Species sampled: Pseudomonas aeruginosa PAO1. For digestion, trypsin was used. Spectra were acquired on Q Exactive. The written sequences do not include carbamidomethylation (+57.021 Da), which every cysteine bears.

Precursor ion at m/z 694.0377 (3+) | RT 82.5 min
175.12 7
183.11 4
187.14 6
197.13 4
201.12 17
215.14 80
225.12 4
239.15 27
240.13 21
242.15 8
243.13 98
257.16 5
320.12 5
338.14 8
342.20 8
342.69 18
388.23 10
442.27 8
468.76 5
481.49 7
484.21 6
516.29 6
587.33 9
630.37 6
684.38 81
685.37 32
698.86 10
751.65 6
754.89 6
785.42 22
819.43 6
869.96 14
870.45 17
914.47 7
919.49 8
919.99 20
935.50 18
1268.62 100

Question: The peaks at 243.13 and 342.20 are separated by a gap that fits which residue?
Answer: The gap equals 99.07 and corresponds to valine (V), which has a residue mass of 99.07.

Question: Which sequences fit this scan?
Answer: LEVTLQKPEQETPAQAAAR
Confidence: very high, 99%

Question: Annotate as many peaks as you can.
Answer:
- 175.12: y1
- 388.23: y4
- 516.29: y5
- 587.33: y6
- 342.69: y7++
- 785.42: y8
- 914.47: y9
- 1268.62: y12
- 819.43: y15++
- 869.96: y16++
- 919.49: y17++
- 243.13: b2
- 342.20: b3
- 698.86: b12++
- 225.12: b2-H2O
- 215.14: a2
- 183.11: int(VT-H2O)
- 201.12: int(VT)
- 242.15: int(LQ)
- 257.16: int(QK)
- 442.27: int(VTLQ)
- 870.45: y16++ iso1